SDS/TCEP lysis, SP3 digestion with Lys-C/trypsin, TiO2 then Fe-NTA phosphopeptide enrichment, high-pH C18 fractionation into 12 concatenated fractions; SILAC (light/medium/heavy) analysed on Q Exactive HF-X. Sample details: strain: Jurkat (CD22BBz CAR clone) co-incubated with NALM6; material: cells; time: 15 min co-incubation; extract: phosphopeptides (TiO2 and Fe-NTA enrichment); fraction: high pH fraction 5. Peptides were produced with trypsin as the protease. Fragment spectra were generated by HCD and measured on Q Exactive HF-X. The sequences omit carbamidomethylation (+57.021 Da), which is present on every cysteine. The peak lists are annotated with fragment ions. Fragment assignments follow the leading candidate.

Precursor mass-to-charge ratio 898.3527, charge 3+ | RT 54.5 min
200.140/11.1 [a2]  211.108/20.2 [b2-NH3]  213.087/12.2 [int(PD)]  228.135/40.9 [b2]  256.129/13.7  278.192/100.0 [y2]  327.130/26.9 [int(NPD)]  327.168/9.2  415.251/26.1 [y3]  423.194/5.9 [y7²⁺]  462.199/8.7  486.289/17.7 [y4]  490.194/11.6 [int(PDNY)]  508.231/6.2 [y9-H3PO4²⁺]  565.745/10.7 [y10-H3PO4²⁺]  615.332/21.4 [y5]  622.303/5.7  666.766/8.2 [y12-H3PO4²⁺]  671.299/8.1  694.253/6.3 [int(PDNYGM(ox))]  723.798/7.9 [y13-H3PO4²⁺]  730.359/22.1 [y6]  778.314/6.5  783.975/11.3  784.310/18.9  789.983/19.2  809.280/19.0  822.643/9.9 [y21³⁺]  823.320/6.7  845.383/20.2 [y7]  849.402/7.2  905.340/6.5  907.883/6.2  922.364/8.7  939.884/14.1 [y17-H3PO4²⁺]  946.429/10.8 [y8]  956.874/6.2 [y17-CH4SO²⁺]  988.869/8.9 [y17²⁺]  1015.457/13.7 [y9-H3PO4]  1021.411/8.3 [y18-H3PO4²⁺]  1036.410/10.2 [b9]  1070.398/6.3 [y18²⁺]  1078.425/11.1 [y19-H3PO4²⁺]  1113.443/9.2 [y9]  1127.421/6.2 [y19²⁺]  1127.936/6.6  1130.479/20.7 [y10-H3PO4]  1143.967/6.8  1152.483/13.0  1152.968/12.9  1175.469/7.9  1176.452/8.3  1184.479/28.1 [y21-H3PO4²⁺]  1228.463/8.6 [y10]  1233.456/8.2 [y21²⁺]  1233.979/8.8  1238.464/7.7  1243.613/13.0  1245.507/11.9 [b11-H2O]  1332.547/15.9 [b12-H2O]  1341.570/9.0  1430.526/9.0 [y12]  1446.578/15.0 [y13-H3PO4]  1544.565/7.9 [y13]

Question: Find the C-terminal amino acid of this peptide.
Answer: R = arginine.

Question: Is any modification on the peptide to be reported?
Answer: Yes, it carries oxidation on M8, phosphorylation on S15 and a heavy SILAC label on R23.

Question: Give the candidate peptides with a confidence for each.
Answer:
* INPDNYGM(ox)DLNSDDS(ph)TDDEAHPR(+6) (prob. 95%)
* INPDNYGM(ox)DLNSDDST(ph)DDEAHPR(+6) (prob. 5%)
Positional isomers that this scan does not fully resolve.